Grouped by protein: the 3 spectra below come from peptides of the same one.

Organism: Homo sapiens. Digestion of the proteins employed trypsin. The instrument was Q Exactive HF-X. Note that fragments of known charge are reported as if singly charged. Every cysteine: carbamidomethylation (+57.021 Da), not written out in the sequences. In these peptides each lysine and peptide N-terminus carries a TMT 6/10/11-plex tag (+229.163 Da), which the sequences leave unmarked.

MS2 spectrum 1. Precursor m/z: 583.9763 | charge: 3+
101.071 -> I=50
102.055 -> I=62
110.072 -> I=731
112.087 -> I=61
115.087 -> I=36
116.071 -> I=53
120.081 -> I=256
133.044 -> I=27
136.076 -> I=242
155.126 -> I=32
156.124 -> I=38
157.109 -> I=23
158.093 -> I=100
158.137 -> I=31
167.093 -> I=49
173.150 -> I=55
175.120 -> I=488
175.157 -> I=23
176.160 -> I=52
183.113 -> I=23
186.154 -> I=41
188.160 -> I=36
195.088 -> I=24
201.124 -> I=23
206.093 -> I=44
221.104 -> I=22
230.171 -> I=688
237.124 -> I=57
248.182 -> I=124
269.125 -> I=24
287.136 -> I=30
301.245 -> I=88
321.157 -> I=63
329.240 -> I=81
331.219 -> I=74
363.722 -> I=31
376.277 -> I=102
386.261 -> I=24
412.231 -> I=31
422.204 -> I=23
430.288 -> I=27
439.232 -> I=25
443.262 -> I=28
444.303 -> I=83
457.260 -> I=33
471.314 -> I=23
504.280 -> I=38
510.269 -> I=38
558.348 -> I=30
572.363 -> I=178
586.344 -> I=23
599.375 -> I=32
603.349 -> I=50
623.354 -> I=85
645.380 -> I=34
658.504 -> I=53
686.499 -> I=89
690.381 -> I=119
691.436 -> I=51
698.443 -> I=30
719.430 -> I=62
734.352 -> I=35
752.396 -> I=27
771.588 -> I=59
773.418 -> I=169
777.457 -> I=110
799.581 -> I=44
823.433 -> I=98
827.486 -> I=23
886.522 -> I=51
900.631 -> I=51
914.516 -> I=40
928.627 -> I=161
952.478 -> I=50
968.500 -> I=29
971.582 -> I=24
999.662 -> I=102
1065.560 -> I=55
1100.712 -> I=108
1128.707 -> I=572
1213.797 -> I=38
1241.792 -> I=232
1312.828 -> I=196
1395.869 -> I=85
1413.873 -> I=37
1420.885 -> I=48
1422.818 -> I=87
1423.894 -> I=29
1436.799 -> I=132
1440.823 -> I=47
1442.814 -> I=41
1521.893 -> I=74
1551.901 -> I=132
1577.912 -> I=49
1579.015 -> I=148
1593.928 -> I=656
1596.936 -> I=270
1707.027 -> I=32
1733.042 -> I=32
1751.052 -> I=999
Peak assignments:
175.120,y1 +R
504.280,y4 +TVE
603.349,y5 +V
690.381,y6 +S
331.219,b1 +T
444.303,b2 +L
572.363,b3 +Q
719.430,b4 +F
457.260,b6²⁺ +GH
157.109,y1-H2O
158.093,y1-NH3
287.136,y2-NH3
773.418,y7-CH4SO
691.436,a4
101.071,imm. Q
102.055,imm. E
110.072,imm. H
112.087,imm. R-NH3
120.081,imm. F
230.171,whole tag
Top hit: TLQFGHM[Oxidation]SVTVER (99%)

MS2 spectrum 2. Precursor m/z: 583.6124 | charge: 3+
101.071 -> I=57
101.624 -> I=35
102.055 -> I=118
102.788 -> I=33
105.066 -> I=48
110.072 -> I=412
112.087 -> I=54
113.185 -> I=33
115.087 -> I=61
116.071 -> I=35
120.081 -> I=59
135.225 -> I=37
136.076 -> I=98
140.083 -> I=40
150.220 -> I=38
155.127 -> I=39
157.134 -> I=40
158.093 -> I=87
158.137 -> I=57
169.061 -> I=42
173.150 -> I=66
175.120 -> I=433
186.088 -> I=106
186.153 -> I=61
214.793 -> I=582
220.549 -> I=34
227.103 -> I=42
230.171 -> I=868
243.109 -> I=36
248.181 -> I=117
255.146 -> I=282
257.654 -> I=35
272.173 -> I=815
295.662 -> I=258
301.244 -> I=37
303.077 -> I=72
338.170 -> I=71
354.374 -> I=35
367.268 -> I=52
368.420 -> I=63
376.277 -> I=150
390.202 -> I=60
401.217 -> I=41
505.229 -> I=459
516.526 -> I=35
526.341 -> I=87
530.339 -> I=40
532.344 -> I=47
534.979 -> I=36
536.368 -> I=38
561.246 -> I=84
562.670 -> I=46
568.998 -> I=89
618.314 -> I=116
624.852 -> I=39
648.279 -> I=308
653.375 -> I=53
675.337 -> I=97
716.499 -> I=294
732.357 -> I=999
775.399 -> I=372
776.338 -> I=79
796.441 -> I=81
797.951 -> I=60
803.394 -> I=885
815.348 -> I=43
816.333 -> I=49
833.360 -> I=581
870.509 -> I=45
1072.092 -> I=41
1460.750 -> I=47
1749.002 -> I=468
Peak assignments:
175.120,y1 +R
272.173,y2 +P
401.217,y3 +E
561.246,y4 +C
648.279,y5 +S
776.338,y6 +Q
833.360,y7 +G
390.202,b1 +C
505.229,b2 +D
618.314,b3 +I
675.337,b4 +G
732.357,b5 +G
803.394,b6 +A
158.093,y1-NH3
255.146,y2-NH3
815.348,y7-H2O
816.333,y7-NH3
775.399,a6
186.088,int. GQ
227.103,int. EP
101.071,imm. Q
102.055,imm. E
112.087,imm. R-NH3
230.171,whole tag
Top hit: CDIGGALGQSCEPR (99%)

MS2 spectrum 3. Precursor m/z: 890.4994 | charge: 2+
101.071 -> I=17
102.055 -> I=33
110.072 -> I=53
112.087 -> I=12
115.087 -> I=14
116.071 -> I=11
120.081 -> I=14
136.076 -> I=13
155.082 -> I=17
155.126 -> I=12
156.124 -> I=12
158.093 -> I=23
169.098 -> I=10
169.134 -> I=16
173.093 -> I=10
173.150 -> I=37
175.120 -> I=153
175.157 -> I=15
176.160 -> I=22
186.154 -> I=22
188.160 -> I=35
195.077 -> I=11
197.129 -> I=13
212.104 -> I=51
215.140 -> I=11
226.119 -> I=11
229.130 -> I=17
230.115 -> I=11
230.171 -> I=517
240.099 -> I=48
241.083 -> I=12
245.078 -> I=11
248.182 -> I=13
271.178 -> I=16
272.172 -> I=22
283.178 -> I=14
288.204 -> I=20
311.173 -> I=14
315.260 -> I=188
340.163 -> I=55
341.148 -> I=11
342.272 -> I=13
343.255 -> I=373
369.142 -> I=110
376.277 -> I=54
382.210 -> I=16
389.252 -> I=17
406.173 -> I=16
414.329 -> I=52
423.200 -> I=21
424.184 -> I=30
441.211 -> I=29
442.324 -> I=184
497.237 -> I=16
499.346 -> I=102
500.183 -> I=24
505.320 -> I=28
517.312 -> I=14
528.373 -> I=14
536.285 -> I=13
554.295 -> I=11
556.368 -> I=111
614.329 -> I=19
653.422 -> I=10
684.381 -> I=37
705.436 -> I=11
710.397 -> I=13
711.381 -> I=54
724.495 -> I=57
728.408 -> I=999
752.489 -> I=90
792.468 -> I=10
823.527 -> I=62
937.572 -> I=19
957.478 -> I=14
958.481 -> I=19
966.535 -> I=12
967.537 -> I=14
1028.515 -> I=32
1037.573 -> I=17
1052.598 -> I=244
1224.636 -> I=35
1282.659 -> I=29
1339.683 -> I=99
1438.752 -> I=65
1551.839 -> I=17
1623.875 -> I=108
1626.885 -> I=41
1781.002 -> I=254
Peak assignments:
175.120,y1 +R
288.204,y2 +I
389.252,y3 +T
517.312,y4 +Q
728.408,y6 +PN
957.478,y9 +GGD
1028.515,y10 +A
1224.636,y12 +PV
343.255,b1 +L
442.324,b2 +V
499.346,b3 +G
556.368,b4 +G
653.422,b5 +P
752.489,b6 +V
823.527,b7 +A
937.572,b9 +GG
1052.598,b10 +D
158.093,y1-NH3
271.178,y2-NH3
614.329,y5-NH3
710.397,y6-H2O
711.381,y6-NH3
315.260,a1
414.329,a2
528.373,a4
724.495,a6
155.082,int. GP
169.134,int. PV-CO
197.129,int. PV
212.104,int. PN
215.140,int. TI
230.115,int. QT
311.173,int. VGGP
340.163,int. PNQ
382.210,int. PVAGG
441.211,int. PNQT
497.237,int. PVAGGD
554.295,int. PNQTI
101.071,imm. Q
112.087,imm. R-NH3
230.171,whole tag
Top hit: LVGGPVAGGDPNQTIR (99%)

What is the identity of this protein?
Laminin subunit alpha-5 (LAMA5, O15230).